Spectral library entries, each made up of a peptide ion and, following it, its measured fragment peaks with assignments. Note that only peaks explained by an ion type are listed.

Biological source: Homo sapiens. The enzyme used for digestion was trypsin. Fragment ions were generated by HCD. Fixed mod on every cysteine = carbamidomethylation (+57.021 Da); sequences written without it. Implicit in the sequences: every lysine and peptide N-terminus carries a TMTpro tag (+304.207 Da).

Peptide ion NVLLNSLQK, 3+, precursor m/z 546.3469
- 184.072/6 internal NS-H2O
- 202.083/9 internal NS
- 228.134/7 internal LN
- 281.681/7 y2-NH3²⁺
- 297.156/9 internal LNS-H2O
- 305.216/18 cleaved tag
- 315.167/6 internal LNS
- 419.258/34 b1
- 451.321/78 y1
- 490.332/16 a2
- 518.326/100 b2
- 561.370/7 y2-H2O
- 562.352/24 y2-NH3
- 579.379/47 y2
- 631.410/97 b3
- 692.464/10 y3
- 744.495/35 b4
- 779.495/7 y4
- 858.537/10 b5
- 927.559/10 b6-H2O
Match probability: 0.99

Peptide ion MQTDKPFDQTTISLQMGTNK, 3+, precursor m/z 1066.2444
- 305.216/59 cleaved tag
- 408.261/13 a1
- 436.256/42 b1
- 451.321/59 y1
- 564.315/23 b2
- 565.364/44 y2
- 606.850/31 b5²⁺
- 665.357/13 b3
- 666.416/22 y3
- 723.432/100 y4
- 780.388/84 b4
- 786.424/53 b8²⁺
- 786.924/62 b8²⁺+i
- 850.452/23 b9²⁺
- 850.953/28 b9²⁺+i
- 854.472/79 y5
- 900.977/21 b10²⁺
- 942.495/27 b11-H2O²⁺
- 942.995/35 b11-NH3²⁺
- 951.501/26 b11²⁺
- 952.002/35 b11²⁺+i
- 965.507/28 y6-NH3
- 982.532/39 y6
- 999.039/15 b12-H2O²⁺
- 1008.043/15 b12²⁺
- 1008.545/23 b12²⁺+i
- 1042.554/16 b13-H2O²⁺
- 1043.052/36 b13-NH3²⁺
- 1051.559/23 b13²⁺
- 1095.618/26 y7
- 1182.646/52 y8
- 1212.691/27 b5
Match probability: 0.99

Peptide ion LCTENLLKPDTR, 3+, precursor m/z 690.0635
- 175.119/12 y1
- 259.141/4 y2-NH3
- 276.167/100 y2
- 305.215/10 cleaved tag
- 390.304/5 a1
- 418.300/12 b1
- 471.220/5 y4-NH3
- 488.246/18 y4
- 578.330/6 b2
- 679.379/5 b3
- 790.971/7 b8²⁺
- 808.421/8 b4
- 825.943/4 y11²⁺
- 897.010/9 b10²⁺
- 920.549/6 y5
- 922.463/13 b5
- 1033.634/7 y6
- 1035.547/9 b6
- 1148.629/7 b7
- 1632.878/7 y11-H2O
- 1650.883/4 y11
Match probability: 0.99

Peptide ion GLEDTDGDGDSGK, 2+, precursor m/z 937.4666
- 305.215/36 cleaved tag
- 362.237/38 b1
- 447.326/17 a2
- 451.321/28 y1
- 475.321/30 b2
- 508.342/28 y2
- 576.367/8 a3
- 595.374/100 y3
- 604.363/35 b3
- 710.400/11 y4
- 719.390/87 b4
- 767.422/85 y5
- 820.436/15 b5
- 882.451/9 y6
- 935.464/93 b6
- 939.470/85 y7
- 992.484/9 b7
- 1054.495/13 y8
- 1107.513/63 b8
- 1155.543/37 y9
- 1270.573/14 y10
- 1279.560/44 b10
- 1366.596/8 b11
Match probability: 0.99

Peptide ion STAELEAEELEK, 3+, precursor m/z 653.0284
- 305.215/30 cleaved tag
- 451.321/86 y1
- 562.352/10 y2-H2O
- 564.330/17 b3
- 580.363/48 y2
- 693.375/100 b4
- 693.448/19 y3
- 806.458/37 b5
- 935.500/27 b6
- 1006.540/9 b7
Match probability: 0.99